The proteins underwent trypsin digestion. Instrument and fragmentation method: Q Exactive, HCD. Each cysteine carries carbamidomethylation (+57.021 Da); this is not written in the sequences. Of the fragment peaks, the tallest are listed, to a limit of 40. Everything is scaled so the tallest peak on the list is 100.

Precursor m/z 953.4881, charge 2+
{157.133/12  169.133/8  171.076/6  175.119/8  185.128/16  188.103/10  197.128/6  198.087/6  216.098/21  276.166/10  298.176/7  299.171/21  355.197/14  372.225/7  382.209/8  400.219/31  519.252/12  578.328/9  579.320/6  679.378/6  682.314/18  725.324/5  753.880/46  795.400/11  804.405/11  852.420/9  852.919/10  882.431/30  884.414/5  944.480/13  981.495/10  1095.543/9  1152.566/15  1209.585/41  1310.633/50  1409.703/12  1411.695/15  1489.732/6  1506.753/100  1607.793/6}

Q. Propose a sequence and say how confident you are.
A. ALNTPVTGGNVSLYNETR (99%)

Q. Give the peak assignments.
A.
ion	m/z
y1	175.119
y2	276.166
y4	519.252
y5	682.314
y6	795.400
y7	882.431
y8	981.495
y9	1095.543
y10	1152.566
y11	1209.585
y12	1310.633
y13	1409.703
y14	1506.753
y14(2+)	753.880
y15	1607.793
y15(2+)	804.405
b2	185.128
b3	299.171
b4	400.219
y14-NH3	1489.732
y16-H2O(2+)	852.420
y16-NH3(2+)	852.919
b4-H2O	382.209
b6-H2O	578.328
b7-H2O	679.378
a2	157.133
a4	372.225
parent-H2O(2+)	944.480
int PV-CO	169.133
int NT-CO	188.103
int PV	197.128
int NT-H2O	198.087
int NT	216.098
int TPV	298.176
int PVTG	355.197

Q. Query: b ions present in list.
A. b2, b3 and b4.